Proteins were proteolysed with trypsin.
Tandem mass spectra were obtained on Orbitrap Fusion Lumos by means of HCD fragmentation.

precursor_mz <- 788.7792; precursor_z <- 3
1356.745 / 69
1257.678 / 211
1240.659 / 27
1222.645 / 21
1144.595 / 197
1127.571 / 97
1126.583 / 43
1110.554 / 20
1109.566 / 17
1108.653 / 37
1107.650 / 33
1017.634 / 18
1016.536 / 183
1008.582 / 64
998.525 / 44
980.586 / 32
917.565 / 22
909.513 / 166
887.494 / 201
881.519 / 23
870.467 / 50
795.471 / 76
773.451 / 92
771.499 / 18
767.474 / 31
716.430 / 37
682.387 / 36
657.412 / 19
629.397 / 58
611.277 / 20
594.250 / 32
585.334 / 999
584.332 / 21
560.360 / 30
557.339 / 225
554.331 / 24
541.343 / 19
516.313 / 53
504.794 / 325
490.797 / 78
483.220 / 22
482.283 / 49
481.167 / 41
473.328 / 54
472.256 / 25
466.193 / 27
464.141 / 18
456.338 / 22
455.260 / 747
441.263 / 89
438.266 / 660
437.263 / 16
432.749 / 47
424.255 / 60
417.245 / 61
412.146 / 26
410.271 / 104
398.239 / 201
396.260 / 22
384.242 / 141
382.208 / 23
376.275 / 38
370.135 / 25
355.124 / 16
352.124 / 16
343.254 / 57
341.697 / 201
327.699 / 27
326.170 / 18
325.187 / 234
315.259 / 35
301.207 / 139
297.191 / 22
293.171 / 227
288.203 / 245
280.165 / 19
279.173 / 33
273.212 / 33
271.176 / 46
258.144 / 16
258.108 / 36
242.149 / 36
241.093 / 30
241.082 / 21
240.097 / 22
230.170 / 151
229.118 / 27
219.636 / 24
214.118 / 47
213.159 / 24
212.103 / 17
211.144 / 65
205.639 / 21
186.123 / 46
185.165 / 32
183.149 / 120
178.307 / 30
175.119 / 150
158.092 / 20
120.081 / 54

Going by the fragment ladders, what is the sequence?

The precursor sits at m/z 788.7792 with charge 3+, so the neutral mass is 2363.316 Da.

The y ladder begins at 19.018 (water plus a proton) and is read from the C-terminus:
y1 175.119: +156.101 = R
y2 288.203: +113.084 = L/I
y3 417.245: +129.042 = E
y4 516.313: +99.068 = V
y5 629.397: +113.084 = L/I
y6 716.430: +87.033 = S
y7 773.451: +57.021 = G
y8 887.494: +114.043 = N
y9 1016.536: +129.042 = E
y10 1144.595: +128.059 = Q
y11 1257.678: +113.083 = L/I
y12 1356.745: +99.067 = V
Remainder from the last y ion to MH+: 1007.58 = residues left unassigned

b series, reading in from the N-terminus, initial value a proton (1.007):
b1 301.207: +300.200 = A with the terminal +229.16
b2 438.266: +137.059 = H
b3 585.334: +147.068 = F
b4 682.387: +97.053 = P
b5 795.471: +113.084 = L/I
b6 909.513: +114.042 = N
b7 1008.582: +99.069 = V
b8 1107.650: +99.068 = V

Matched peptide: (tmt)-AHFPINVVIQENGSLVEIR. Calculated mass: 2363.316 Da. Caveat: nothing in these steps tells L from I.

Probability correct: 99%
Explained peaks: immonium F = 120.081; y1-NH3 = 158.092; y1 = 175.119; internal PI-CO = 183.149; internal VI-CO = 185.165; internal NV-CO = 186.123; internal PI = 211.144; internal VI = 213.159; internal NV = 214.118; b2(2+) = 219.636; internal VE = 229.118; intact tag = 230.170; internal QE-H2O = 240.097; internal IQ = 242.149; internal QE = 258.108; internal GSL = 258.144; y2-NH3 = 271.176; a1 = 273.212; y2 = 288.203; b3(2+) = 293.171; b1 = 301.207; internal PIN = 325.187; b4(2+) = 341.697; b5(2+) = 398.239; a2 = 410.271; y3 = 417.245; internal PINV = 424.255; b2 = 438.266; b6(2+) = 455.260; internal FPIN = 472.256; b7(2+) = 504.794; y4 = 516.313; b8(2+) = 554.331; a3 = 557.339; b3 = 585.334; y5 = 629.397; b4 = 682.387; y6 = 716.430; a5 = 767.474; y7 = 773.451; b5 = 795.471; y8-NH3 = 870.467; a6 = 881.519; y8 = 887.494; b6 = 909.513; a7 = 980.586; y9-H2O = 998.525; b7 = 1008.582; y9 = 1016.536; b8 = 1107.650; b8 iso1 = 1108.653; y10-H2O = 1126.583; y10-NH3 = 1127.571; y10 = 1144.595; y11-NH3 = 1240.659; y11 = 1257.678; y12 = 1356.745